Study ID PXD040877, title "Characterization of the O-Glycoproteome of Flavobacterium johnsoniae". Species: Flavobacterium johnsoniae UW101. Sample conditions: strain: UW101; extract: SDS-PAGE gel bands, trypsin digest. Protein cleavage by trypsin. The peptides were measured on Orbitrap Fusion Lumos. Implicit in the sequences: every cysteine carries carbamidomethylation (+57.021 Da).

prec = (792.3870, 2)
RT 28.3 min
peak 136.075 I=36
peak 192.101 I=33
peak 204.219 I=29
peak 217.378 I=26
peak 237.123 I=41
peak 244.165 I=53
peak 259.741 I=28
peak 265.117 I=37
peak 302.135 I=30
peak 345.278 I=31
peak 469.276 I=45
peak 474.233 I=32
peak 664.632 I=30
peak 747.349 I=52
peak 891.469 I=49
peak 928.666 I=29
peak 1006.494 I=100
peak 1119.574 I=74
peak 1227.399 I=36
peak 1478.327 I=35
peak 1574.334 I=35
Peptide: YTEALDIDGHPQPK
Confidence: probable, 90%
Elemental formula: C70H106N18O24
Precursor error: -2.1 ppm
Explained intensity: 54%
Backbone bonds with an ion: 6 of 13
Species: Flavobacterium johnsoniae
Termini: one end was not made by the enzyme
Marked peaks: 136.075 -> Imm-Y; 237.123 -> a2; 244.165 -> y2; 265.117 -> b2; 302.135 -> int(TEA); 469.276 -> y4; 891.469 -> y8; 1006.494 -> y9; 1119.574 -> y10